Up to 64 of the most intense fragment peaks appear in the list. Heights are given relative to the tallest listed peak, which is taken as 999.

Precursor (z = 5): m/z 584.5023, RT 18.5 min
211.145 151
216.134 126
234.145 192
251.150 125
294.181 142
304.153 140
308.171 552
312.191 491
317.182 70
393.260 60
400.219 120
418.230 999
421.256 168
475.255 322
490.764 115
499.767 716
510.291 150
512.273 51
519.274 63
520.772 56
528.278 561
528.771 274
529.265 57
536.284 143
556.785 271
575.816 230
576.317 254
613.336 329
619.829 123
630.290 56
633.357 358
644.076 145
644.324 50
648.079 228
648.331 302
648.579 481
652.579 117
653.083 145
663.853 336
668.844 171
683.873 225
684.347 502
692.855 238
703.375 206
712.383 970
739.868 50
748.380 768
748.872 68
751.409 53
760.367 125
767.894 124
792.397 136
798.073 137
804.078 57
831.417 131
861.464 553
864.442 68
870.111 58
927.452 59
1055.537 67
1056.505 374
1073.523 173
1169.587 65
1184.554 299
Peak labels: 418.230 y4, 712.383 y13^2+, 748.380 y7, 528.278 y9^2+, 861.464 y8, 308.171 internal H(cam)L, 684.347 b12^2+, 312.191 b3, 633.357 y6, 663.853 y12^2+, 613.336 y11^2+, 475.255 y13^3+, 556.785 y10^2+, 703.375 y13-H2O^2+, 234.145 y2, 211.145 internal PL, 510.291 b5, 294.181 b3-H2O, 304.153 y3-NH3, 216.134 y2-H2O, 767.894 y14-NH3^2+, 619.829 b11^2+, 400.219 y4-H2O, 317.182 y6^2+, 1055.537 y9, 519.274 y9-H2O^2+, 739.868 b13-NH3^2+
Leading candidate: TPLPTLNERDTEQPTLGH(cam)LDSKPSSK
Match confidence: 65%
Other possibilities: nothing close

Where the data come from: The sample was prepared from Homo sapiens. Conditions of this sample: strain: 293A; material: immunopurified MARK2 gel band from transfected cells; genotype: MARK2-K82R (kinase inactive) overexpression. Protease used: trypsin. For these measurements the instrument was Q Exactive HF and fragmentation was done by HCD.